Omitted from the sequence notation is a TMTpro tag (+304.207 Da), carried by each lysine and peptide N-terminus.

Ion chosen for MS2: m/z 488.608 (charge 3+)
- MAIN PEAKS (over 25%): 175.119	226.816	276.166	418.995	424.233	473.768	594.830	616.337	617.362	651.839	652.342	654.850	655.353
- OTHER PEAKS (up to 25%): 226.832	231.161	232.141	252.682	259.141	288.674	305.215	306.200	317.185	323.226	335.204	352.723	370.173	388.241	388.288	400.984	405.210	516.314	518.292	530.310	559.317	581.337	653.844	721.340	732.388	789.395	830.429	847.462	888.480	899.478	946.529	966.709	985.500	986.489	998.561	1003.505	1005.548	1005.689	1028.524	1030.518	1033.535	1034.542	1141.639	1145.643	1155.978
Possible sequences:
1. RDGVDVIETR: 0.99
Mods: only the fixed ones; Calculated monoisotopic mass: 1462.8064 Da; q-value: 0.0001; Observed mass: 1462.802 Da
Peak annotations: 424.233 (b_5++); 276.166 (y_2+); 617.362 (y_5+); 594.830 (b_8++); 616.337 (b_3-NH3+); 175.119 (y_1+); 473.768 (b_6++); 518.292 (y_4+); 732.388 (y_6+); 530.310 (b_7++); 888.480 (y_8+); 405.210 (y_3+); 1003.505 (y_9+); 830.429 (b_5-NH3+); 259.141 (y_2-NH3+); 305.215 (intact tag); 288.674 (b_2++); 559.317 (b_2-NH3+); 317.185 (b_3++); 231.161 (b_1++); 847.462 (b_5+); 985.500 (y_9-H2O+); 946.529 (b_6+)

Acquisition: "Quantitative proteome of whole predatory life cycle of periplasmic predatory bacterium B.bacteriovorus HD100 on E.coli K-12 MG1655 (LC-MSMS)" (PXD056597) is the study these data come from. The origin of the sample is Bdellovibrio bacteriovorus HD100. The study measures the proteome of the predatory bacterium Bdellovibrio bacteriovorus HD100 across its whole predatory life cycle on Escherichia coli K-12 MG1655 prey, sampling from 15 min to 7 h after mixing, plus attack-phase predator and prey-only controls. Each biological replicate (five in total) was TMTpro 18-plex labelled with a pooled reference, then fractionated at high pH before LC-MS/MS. Sample conditions: strain: HD100 and K-12 MG1655; material: cell pellet; genotype: wild type; medium: Ca/HEPES buffer. Proteins were cut into peptides with trypsin. Acquisition was done on Orbitrap Fusion Lumos.